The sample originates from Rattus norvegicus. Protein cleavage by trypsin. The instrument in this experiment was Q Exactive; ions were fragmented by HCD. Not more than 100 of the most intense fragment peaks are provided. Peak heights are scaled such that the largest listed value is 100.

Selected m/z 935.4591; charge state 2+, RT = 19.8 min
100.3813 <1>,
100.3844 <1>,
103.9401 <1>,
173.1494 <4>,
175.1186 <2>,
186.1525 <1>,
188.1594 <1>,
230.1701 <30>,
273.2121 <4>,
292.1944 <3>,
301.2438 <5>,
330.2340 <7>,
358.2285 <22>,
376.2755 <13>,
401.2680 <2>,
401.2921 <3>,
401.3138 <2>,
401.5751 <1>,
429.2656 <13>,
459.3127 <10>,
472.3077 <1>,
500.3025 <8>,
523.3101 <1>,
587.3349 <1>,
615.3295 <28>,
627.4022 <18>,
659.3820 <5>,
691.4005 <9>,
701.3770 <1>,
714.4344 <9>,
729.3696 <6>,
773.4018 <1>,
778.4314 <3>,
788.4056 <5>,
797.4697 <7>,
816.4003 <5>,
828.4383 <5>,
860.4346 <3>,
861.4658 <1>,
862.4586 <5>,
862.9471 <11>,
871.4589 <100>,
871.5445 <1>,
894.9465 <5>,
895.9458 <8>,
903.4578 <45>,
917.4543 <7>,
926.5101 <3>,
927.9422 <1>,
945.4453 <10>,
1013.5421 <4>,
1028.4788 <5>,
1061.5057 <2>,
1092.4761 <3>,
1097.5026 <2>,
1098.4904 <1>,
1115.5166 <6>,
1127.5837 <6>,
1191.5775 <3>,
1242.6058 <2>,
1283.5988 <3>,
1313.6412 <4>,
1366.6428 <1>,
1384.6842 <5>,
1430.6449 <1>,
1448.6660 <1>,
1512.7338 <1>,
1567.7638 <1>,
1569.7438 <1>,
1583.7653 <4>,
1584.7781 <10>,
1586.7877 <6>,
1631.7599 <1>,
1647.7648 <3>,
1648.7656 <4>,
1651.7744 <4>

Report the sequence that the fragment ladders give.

Precursor neutral mass is 1868.904 Da (m/z 935.4591, charge state 2+).

For the y series, read from the C-terminus and start from water plus a proton (19.018):
y1 376.2755: +357.2577 = K(+229.16)
y2 523.3101: +147.0346 = M(+15.99)
y4 691.4005: +168.0904 = a gap, perhaps A + P
y5 778.4314: +87.0309 = S
From the final y ion to the full peptide (MH+): 1091.48 = residues left unassigned

We read the b series from the N-terminus, starting from a proton (1.007):
b1 358.2285: +357.2212 = Q with the terminal +229.16
b2 429.2656: +71.0371 = A
b3 500.3025: +71.0369 = A
b4 615.3295: +115.0270 = D
b5 729.3696: +114.0401 = N
b6 816.4003: +87.0307 = S
b7 945.4453: +129.0450 = E
b8 1092.4761: +147.0308 = M(+15.99)

What the steps support is (tmt)-QAADNSEM(ox)S[168.0904 Da]M(ox)K(tmt); they leave the rest open.

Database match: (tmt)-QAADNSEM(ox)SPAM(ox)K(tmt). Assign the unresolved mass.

Gap 168.0904 -> PA (168.090)
Peptide mass: 1868.901 Da (calculated).

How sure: 0.99
Matched peaks: {"prec-CH4SO(2+)": 903.4578, "tag ion": 230.1701, "b4": 615.3295, "b1": 358.2285, "y4-CH4SO": 627.4022, "b2": 429.2656, "y1": 376.2755, "b7": 945.4453, "y2-CH4SO": 459.3127, "y4": 691.4005, "y5-CH4SO": 714.4344, "b3": 500.3025, "a1": 330.2340, "a7": 917.4543, "b9-CH4SO": 1115.5166, "b5": 729.3696, "b8-CH4SO": 1028.4788, "b6": 816.4003, "a6": 788.4056, "y5": 778.4314, "b8": 1092.4761, "b11-CH4SO": 1283.5988, "a2": 401.2680, "y6-CH4SO": 861.4658, "a5": 701.3770, "a3": 472.3077, "a4": 587.3349, "y2": 523.3101, "b12-CH4SO": 1430.6449}